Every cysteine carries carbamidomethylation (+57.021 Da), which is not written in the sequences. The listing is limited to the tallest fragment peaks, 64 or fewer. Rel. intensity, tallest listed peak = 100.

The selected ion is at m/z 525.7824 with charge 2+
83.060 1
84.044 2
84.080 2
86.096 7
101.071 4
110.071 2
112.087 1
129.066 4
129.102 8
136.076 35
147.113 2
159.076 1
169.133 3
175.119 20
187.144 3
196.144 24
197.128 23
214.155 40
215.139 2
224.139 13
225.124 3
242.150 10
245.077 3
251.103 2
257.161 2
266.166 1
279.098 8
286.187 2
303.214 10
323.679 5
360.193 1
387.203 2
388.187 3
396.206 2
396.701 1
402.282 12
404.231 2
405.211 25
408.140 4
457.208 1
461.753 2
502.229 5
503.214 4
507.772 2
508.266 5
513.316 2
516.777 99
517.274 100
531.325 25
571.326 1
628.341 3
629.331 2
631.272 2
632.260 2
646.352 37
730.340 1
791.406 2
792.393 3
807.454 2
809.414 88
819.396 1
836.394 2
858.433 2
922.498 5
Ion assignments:
y1 +R 175.119
y2 +K 303.214
y3 +V 402.282
y4 +E 531.325
y4²⁺ 266.166
y5 +D 646.352
y5²⁺ 323.679
y6 +Y 809.414
y7 +I 922.498
y7²⁺ 461.753
b2 +QI 242.150
b3 +Y 405.211
y2-NH3 286.187
y4-H2O 513.316
y4-H2O²⁺ 257.161
y5-H2O 628.341
y5-NH3 629.331
y6-H2O 791.406
y6-NH3 792.393
y6-H2O²⁺ 396.206
y6-NH3²⁺ 396.701
b2-H2O 224.139
b2-NH3 225.124
b3-H2O 387.203
b3-NH3 388.187
b4-H2O 502.229
b4-NH3 503.214
b5-H2O 631.272
b5-NH3 632.260
b6-H2O 730.340
b7-H2O 858.433
a1 101.071
a2 214.155
precursor-H2O²⁺ 516.777
precursor-NH3²⁺ 517.274
DE internal 245.077
YD-CO internal 251.103
YD internal 279.098
YDE internal 408.140
imm E-H2O 84.044
imm K-NH3 84.080
imm L/I 86.096
imm R-NH3 112.087
imm Y 136.076
Proposed peptide: QIYDEVKR (0.99)
Modified residues: none; Monoisotopic mass: 1049.5506 Da; Error: -0.3 ppm; Cleavages seen: 7 of 7; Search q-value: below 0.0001; Neutral mass: 1049.550 Da

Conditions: This one is from Prevotella intermedia ATCC 25611 = DSM 20706. enzyme=trypsin. The instrument was Orbitrap Fusion Lumos.